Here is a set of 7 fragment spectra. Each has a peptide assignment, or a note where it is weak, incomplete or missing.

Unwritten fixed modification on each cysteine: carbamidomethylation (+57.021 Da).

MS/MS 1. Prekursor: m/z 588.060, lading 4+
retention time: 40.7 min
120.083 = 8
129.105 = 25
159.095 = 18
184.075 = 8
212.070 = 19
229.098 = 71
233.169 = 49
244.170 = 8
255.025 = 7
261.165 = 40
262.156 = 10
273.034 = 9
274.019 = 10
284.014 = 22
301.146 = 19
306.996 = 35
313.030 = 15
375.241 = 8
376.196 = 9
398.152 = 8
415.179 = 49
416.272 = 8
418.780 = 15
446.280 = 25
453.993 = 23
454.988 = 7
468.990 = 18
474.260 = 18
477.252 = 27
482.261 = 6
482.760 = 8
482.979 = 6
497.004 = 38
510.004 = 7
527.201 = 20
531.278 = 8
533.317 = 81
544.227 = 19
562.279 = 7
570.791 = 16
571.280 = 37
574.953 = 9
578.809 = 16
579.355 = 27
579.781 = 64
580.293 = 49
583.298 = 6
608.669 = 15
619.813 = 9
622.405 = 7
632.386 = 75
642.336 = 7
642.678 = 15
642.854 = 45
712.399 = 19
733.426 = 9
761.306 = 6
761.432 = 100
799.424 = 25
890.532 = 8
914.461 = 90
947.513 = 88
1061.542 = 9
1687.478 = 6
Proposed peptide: LKTSALSDETKNNWEVSALSR (60%)
Neutral mass: 2348.211 Da
Peak annotations: 262.156 y2 | 375.241 y3 | 446.280 y4 | 533.317 y5 | 632.386 y6 | 761.432 y7 | 947.513 y8 | 474.260 y8 2+ | 1061.542 y9 | 531.278 y9 2+ | 579.781 y10-NH3 2+ | 799.424 b8-NH3 | 159.095 imm. W

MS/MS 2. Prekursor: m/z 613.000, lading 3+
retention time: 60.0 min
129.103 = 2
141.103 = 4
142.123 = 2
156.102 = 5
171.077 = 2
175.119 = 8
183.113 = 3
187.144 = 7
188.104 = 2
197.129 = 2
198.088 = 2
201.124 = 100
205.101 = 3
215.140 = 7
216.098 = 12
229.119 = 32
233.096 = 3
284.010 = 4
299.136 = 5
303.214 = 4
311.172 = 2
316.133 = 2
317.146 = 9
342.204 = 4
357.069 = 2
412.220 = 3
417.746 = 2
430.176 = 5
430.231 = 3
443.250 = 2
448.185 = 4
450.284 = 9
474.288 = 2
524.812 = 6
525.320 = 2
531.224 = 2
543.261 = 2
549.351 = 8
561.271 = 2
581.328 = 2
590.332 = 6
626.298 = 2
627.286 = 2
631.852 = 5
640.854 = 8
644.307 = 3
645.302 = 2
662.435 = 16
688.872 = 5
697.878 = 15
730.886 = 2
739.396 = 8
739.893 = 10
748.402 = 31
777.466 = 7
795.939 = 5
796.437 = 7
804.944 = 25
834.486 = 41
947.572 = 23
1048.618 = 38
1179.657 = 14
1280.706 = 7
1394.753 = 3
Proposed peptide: DIITNTMTLGDIVFKR (90%)
Modifications: none | Formula: C81H137N21O25S | Protein: Fatty acid-binding protein, liver (FABP1, P07148) | Neutral mass: 1835.978 Da
Peak annotations: 175.119 y1 | 303.214 y2 | 450.284 y3 | 549.351 y4 | 662.435 y5 | 777.466 y6 | 834.486 y7 | 417.746 y7 2+ | 947.572 y8 | 474.288 y8 2+ | 1048.618 y9 | 524.812 y9 2+ | 1179.657 y10 | 590.332 y10 2+ | 1280.706 y11 | 640.854 y11 2+ | 1394.753 y12 | 697.878 y12 2+ | 748.402 y13 2+ | 804.944 y14 2+ | 229.119 b2 | 342.204 b3 | 443.250 b4 | 581.328 y10-H2O 2+ | 631.852 y11-H2O 2+ | 688.872 y12-H2O 2+ | 739.396 y13-H2O 2+ | 739.893 y13-NH3 2+ | 795.939 y14-H2O 2+ | 796.437 y14-NH3 2+ | 201.124 a2 | 187.144 int. IT-CO | 188.104 int. TN-CO | 197.129 int. IT-H2O | 198.088 int. TN-H2O | 205.101 int. TM-CO | 215.140 int. IT | 216.098 int. TN | 233.096 int. TM | 299.136 int. TNT-H2O | 317.146 int. TNT | 430.231 int. ITNT | 448.185 int. TNTM

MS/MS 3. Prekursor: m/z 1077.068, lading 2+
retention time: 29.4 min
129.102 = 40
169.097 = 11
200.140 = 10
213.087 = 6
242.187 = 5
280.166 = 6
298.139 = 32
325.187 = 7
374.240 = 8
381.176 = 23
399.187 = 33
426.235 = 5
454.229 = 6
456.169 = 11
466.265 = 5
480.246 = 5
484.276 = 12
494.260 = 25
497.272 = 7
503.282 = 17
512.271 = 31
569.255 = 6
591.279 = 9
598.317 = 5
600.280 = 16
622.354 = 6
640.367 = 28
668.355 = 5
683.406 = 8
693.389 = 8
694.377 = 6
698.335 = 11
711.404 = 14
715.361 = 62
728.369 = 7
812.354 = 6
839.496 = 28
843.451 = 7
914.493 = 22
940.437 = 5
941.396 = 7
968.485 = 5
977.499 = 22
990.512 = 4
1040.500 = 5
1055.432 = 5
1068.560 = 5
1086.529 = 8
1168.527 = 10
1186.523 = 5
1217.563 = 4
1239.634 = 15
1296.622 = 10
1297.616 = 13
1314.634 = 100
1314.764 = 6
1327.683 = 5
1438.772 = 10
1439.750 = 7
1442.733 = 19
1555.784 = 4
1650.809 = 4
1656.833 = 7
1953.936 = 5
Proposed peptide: AKPAETLKPMGN(+0.98)AKPDENLK (99%)
Modifications: deamidation on N12 | Formula: C93H157N25O31S | Protein: Myosin light chain kinase, smooth muscle (MYLK, Q15746) | Neutral mass: 2152.121 Da
Peak annotations: 374.240 y3 | 503.282 y4 | 715.361 y6 | 843.451 y7 | 914.493 y8 | 1086.529 y10 | 1314.634 y12 | 1442.733 y13 | 977.499 y18 2+ | 200.140 b2 | 497.272 b5 | 598.317 b6 | 711.404 b7 | 839.496 b8 | 1239.634 b12 | 1438.772 b14 | 129.102 y1-H2O | 242.187 y2-H2O | 698.335 y6-NH3 | 600.280 y11-H2O 2+ | 1296.622 y12-H2O | 1297.616 y12-NH3 | 968.485 y18-H2O 2+ | 280.166 b3-NH3 | 480.246 b5-NH3 | 693.389 b7-H2O | 694.377 b7-NH3 | 683.406 a7 | 1068.560 prec-NH3 2+ | 169.097 int. PA | 213.087 int. PD | 298.139 int. PAE | 399.187 int. PAET | 426.235 int. KPAE | 456.169 int. PDEN | 512.271 int. PAETL | 569.255 int. PDENL | 640.367 int. PAETLK

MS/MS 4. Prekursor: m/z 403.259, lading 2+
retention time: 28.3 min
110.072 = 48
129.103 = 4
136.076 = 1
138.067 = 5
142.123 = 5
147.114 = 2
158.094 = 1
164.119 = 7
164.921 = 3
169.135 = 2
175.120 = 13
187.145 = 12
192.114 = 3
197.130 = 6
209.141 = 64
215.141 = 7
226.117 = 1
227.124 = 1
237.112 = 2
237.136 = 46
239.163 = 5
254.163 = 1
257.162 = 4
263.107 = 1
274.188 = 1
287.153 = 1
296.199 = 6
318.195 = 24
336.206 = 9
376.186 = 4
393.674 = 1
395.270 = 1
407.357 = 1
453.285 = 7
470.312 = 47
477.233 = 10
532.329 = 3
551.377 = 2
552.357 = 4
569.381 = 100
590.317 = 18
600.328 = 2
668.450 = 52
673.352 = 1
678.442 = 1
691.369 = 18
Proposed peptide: HVVPVVR (98%)
Modifications: none | Formula: C37H64N12O8 | Protein: Protein mab-21-like 4 (MAB21L4, Q08AI8) | Neutral mass: 804.503 Da
Peak annotations: 175.120 y1 | 274.188 y2 | 470.312 y4 | 569.381 y5 | 668.450 y6 | 237.136 b2 | 336.206 b3 | 532.329 b5 | 158.094 y1-NH3 | 257.162 y2-NH3 | 453.285 y4-NH3 | 552.357 y5-NH3 | 318.195 b3-H2O | 209.141 a2 | 169.135 int. VP-CO | 197.130 int. VP | 296.199 int. VVP | 395.270 int. VVPV | 110.072 imm. H

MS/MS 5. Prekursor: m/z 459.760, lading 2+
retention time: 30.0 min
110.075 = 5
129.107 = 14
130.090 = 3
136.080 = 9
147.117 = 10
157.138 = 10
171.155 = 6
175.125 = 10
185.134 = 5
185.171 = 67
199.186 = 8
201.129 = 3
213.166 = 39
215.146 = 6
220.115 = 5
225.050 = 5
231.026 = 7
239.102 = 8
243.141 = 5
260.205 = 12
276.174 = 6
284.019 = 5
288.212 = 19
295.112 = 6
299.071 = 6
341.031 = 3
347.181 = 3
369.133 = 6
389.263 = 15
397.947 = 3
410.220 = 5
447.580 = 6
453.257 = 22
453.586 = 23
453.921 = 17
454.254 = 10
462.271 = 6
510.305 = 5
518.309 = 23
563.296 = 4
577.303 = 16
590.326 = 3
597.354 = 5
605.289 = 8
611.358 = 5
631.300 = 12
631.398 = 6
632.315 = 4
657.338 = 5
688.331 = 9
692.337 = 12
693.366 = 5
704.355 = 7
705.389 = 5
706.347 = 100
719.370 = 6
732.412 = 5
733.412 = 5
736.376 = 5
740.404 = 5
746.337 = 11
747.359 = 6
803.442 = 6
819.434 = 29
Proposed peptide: VITSQ(+0.98)ELK (55%); or VITSQELK with an M+1 precursor (5%)
Neutral mass: 917.505 Da
Peak annotations, taking the likeliest candidate: 819.434 y7 | 410.220 y7 2+

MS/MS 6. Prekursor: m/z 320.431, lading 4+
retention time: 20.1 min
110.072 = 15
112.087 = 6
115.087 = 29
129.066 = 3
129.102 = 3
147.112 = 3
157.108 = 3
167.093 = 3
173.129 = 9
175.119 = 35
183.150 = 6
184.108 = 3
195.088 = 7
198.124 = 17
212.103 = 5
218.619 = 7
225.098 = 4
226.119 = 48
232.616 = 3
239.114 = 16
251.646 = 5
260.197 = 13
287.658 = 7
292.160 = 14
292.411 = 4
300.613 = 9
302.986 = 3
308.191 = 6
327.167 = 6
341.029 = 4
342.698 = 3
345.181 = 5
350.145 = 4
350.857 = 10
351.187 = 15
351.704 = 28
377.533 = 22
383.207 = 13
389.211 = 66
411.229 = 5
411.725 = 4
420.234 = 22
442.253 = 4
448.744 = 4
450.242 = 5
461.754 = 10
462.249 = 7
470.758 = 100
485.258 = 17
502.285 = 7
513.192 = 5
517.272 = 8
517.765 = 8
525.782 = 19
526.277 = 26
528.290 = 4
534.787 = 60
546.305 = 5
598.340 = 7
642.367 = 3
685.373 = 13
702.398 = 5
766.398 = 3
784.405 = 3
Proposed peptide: LPQTHSLGNRR (99%)
Modifications: none | Formula: C53H91N21O16 | Neutral mass: 1277.695 Da
Peak annotations: 175.119 y1 | 502.285 y4 | 251.646 y4 2+ | 308.191 y5 2+ | 702.398 y6 | 351.704 y6 2+ | 420.234 y7 2+ | 470.758 y8 2+ | 534.787 y9 2+ | 292.160 y10 4+ | 157.108 y1-H2O | 485.258 y4-NH3 | 598.340 y5-NH3 | 685.373 y6-NH3 | 342.698 y6-H2O 2+ | 411.229 y7-H2O 2+ | 461.754 y8-H2O 2+ | 462.249 y8-NH3 2+ | 525.782 y9-H2O 2+ | 526.277 y9-NH3 2+ | 183.150 a2 | 198.124 int. PQ-CO | 225.098 int. HS | 226.119 int. PQ | 239.114 int. TH | 327.167 int. PQT | 110.072 imm. H | 112.087 imm. R-NH3 | 292.411 y10 4+ isotope

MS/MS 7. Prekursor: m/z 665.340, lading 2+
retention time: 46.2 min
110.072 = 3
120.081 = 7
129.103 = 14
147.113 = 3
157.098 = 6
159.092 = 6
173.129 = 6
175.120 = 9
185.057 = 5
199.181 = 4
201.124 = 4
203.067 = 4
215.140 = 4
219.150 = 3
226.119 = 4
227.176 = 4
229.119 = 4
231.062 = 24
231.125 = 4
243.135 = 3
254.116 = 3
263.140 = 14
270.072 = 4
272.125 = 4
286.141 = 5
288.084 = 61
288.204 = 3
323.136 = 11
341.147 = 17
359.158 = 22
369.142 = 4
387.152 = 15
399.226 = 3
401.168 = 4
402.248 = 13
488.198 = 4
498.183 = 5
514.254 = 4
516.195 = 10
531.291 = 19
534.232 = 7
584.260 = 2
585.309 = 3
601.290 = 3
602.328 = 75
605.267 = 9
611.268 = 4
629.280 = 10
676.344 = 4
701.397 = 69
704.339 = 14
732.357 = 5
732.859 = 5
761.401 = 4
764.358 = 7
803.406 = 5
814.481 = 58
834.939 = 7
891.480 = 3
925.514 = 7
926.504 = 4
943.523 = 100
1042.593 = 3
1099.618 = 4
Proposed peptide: DDGVELVAENLR (99%)
Modifications: none | Formula: C55H92N16O22 | Protein: F-box/LRR-repeat protein 16 (FBXL16, Q8N461) | Neutral mass: 1328.665 Da
Peak annotations: 175.120 y1 | 288.204 y2 | 402.248 y3 | 531.291 y4 | 602.328 y5 | 701.397 y6 | 814.481 y7 | 943.523 y8 | 1042.593 y9 | 1099.618 y10 | 231.062 b2 | 288.084 b3 | 387.152 b4 | 516.195 b5 | 629.280 b6 | 925.514 y8-H2O | 926.504 y8-NH3 | 270.072 b3-H2O | 369.142 b4-H2O | 498.183 b5-H2O | 611.268 b6-H2O | 203.067 a2 | 359.158 a4 | 488.198 a5 | 129.103 int. GV-CO | 157.098 int. GV | 201.124 int. VE-CO | 215.140 int. EL-CO | 229.119 int. VE | 243.135 int. EL | 272.125 int. DGV | 286.141 int. GVE | 399.226 int. GVEL | 401.168 int. DGVE

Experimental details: Source species: Homo sapiens. The technique used to fragment the peptides was HCD.